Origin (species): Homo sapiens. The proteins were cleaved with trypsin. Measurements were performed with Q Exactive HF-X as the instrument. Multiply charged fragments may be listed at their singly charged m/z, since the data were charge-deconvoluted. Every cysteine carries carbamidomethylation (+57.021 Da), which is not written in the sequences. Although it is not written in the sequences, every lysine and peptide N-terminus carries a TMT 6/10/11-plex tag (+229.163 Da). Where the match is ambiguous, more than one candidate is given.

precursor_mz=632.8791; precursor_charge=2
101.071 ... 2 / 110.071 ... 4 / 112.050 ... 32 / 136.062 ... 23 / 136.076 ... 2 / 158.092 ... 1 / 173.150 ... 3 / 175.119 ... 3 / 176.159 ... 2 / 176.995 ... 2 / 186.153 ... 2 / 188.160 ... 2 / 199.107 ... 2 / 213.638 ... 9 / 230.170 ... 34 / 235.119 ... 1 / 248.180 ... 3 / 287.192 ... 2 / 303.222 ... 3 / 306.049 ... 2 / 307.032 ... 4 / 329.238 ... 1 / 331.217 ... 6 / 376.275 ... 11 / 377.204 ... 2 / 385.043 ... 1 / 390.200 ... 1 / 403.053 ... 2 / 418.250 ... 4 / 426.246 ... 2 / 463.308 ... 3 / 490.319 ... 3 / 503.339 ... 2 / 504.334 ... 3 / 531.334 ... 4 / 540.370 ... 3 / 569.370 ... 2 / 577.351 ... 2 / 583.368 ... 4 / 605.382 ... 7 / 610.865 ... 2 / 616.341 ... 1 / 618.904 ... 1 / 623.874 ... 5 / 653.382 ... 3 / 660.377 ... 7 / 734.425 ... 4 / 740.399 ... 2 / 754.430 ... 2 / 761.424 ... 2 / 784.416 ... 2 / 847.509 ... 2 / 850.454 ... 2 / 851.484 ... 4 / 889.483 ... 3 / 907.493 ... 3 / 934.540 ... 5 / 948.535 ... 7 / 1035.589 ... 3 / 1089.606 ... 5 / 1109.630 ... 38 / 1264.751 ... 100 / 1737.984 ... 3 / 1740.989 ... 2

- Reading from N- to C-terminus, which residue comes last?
  Lysine [K].

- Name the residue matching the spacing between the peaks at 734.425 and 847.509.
  The gap equals 113.084 and corresponds to leucine or isoleucine (L/I), which has a residue mass of 113.084.

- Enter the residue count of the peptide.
  The peptide has 7 residues.

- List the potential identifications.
  TSLETQK
Estimated confidence: very strong, 99%

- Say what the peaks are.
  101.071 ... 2 Imm-Q / 110.071 ... 4 n/a / 112.050 ... 32 n/a / 136.062 ... 23 n/a / 136.076 ... 2 n/a / 158.092 ... 1 n/a / 173.150 ... 3 n/a / 175.119 ... 3 n/a / 176.159 ... 2 n/a / 176.995 ... 2 n/a / 186.153 ... 2 n/a / 188.160 ... 2 n/a / 199.107 ... 2 n/a / 213.638 ... 9 n/a / 230.170 ... 34 whole tag / 235.119 ... 1 n/a / 248.180 ... 3 n/a / 287.192 ... 2 n/a / 303.222 ... 3 a1 / 306.049 ... 2 n/a / 307.032 ... 4 n/a / 329.238 ... 1 n/a / 331.217 ... 6 b1 / 376.275 ... 11 y1 / 377.204 ... 2 n/a / 385.043 ... 1 n/a / 390.200 ... 1 n/a / 403.053 ... 2 n/a / 418.250 ... 4 b2 / 426.246 ... 2 n/a / 463.308 ... 3 n/a / 490.319 ... 3 n/a / 503.339 ... 2 a3 / 504.334 ... 3 y2 / 531.334 ... 4 b3 / 540.370 ... 3 n/a / 569.370 ... 2 n/a / 577.351 ... 2 n/a / 583.368 ... 4 n/a / 605.382 ... 7 y3 / 610.865 ... 2 n/a / 616.341 ... 1 n/a / 618.904 ... 1 n/a / 623.874 ... 5 prec-H2O 2+ / 653.382 ... 3 n/a / 660.377 ... 7 b4 / 734.425 ... 4 y4 / 740.399 ... 2 n/a / 754.430 ... 2 n/a / 761.424 ... 2 b5 / 784.416 ... 2 n/a / 847.509 ... 2 y5 / 850.454 ... 2 n/a / 851.484 ... 4 n/a / 889.483 ... 3 b6 / 907.493 ... 3 n/a / 934.540 ... 5 y6 / 948.535 ... 7 n/a / 1035.589 ... 3 n/a / 1089.606 ... 5 n/a / 1109.630 ... 38 n/a / 1264.751 ... 100 prec / 1737.984 ... 3 n/a / 1740.989 ... 2 n/a

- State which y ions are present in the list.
  y1, y2, y3, y4, y5 and y6.

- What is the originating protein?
  Liprin-beta-1 (PPFIBP1, Q86W92), residues 163 to 169 (other genes whose proteins hold it: 1).